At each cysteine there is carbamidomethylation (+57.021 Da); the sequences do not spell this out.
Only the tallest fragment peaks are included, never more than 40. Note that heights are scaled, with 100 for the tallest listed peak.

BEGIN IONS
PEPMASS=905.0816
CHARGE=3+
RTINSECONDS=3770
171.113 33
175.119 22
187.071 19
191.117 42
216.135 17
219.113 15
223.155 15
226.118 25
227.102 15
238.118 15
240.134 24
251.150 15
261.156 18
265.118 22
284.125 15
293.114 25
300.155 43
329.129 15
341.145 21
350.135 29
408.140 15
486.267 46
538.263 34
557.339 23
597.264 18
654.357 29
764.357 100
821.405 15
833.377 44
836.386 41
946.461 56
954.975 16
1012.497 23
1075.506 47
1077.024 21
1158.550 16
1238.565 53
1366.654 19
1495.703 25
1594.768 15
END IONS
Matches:
#1 LGEYEDVSKVEKYEIS(ph)PEAYER, 99%
PTMs: phosphorylation on S16 | Calculated monoisotopic mass: 2712.2208 Da | Share of listed intensity explained: 63% | Neutral mass: 2712.223 Da | Order not shown by the fragments: L1-G2, Y4-S16, P17-E18, A19-E21
Peak identities: y1 at 175.119; y4 at 538.263; y6 at 764.357; b2 at 171.113; b3 at 300.155; y7-H3PO4 at 833.377; y8-H3PO4 at 946.461; y9-H3PO4 at 1075.506; y10-H3PO4 at 1238.565; y11-H3PO4 at 1366.654; y12-H3PO4 at 1495.703; y13-H3PO4 at 1594.768; y17-H3PO4 2+ at 1012.497; y18-H3PO4 2+ at 1077.024; y19-H3PO4 2+ at 1158.550; GE internal at 187.071; SK internal at 216.135; PE internal at 227.102; EY-CO internal at 265.118; EY internal at 293.114; GEY internal at 350.135; YED internal at 408.140

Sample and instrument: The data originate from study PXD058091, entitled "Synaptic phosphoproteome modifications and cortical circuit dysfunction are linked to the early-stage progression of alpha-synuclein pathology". Origin (species): Mus musculus. Cortex homogenized in ammonium bicarbonate with inhibitors, acetone precipitated, reduced/alkylated (iodoethanol), barocycler trypsin digestion, C18 desalting, PolyMAC phosphopeptide enrichment; nanoLC C18 160-min gradient, Orbitrap Fusion Lumos DDA HCD. The proteins were cleaved with trypsin. MS/MS on Orbitrap Fusion Lumos, fragmentation by HCD.